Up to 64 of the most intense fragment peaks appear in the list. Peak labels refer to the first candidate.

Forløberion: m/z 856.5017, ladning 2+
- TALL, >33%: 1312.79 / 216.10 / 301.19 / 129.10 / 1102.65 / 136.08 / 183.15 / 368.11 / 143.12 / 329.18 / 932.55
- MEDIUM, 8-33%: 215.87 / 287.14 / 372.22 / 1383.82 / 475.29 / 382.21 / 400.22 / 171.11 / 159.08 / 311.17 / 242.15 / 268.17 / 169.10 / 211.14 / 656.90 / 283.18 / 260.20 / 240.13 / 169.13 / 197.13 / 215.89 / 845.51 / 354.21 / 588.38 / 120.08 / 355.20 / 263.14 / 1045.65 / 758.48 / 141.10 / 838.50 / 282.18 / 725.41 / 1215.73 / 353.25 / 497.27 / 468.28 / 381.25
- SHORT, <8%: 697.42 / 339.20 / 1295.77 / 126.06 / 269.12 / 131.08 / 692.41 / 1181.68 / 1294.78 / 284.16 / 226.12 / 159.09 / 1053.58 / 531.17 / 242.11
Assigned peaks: 131.08 -> a(2)+, 141.10 -> internal-AP-CO, 143.12 -> internal-GL-CO, 159.08 -> b(2)+, 169.10 -> internal-AP, 171.11 -> internal-GL, 183.15 -> internal-PI-CO, 211.14 -> internal-PI, 216.10 -> b(3)+, 242.15 -> internal-AGL, 260.20 -> y(2)+, 268.17 -> internal-PIG, 282.18 -> internal-LAP, 301.19 -> a(4)+, 311.17 -> b(4)-H2O+, 329.18 -> b(4)+, 339.20 -> internal-GLAP, 372.22 -> a(5)+, 381.25 -> internal-PIGL, 382.21 -> b(5)-H2O+, 400.22 -> b(5)+, 468.28 -> internal-PIGLS, 475.29 -> y(4)+, 497.27 -> b(6)+, 656.90 -> y(13)++, 692.41 -> y(14)++, 758.48 -> y(7)+, 845.51 -> y(8)+, 932.55 -> y(9)+, 1102.65 -> y(11)+, 1215.73 -> y(12)+, 1294.78 -> y(13)-H2O+, 1295.77 -> y(13)-NH3+, 1312.79 -> y(13)+, 1383.82 -> y(14)+
Possible identities:
1) SAGLAPIGLSSGLLSQKL, possible
2) SAGIAPIGLSSGLISQKL, possible
The sequence fits with Ile and with Leu.
Observed mass: 1710.989 Da

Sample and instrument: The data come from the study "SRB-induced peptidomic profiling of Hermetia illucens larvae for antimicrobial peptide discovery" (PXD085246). The sample was sourced from Hermetia illucens. Conditions of this sample: material: whole larvae; time: fifth-instar larvae, 24 h after challenge; treatment: untreated control; extract: 8 M urea lysate, ultrafiltration filtrate (peptides). The peptides were not produced by a protease digestion step. Run on Q Exactive HF-X, fragmented with HCD.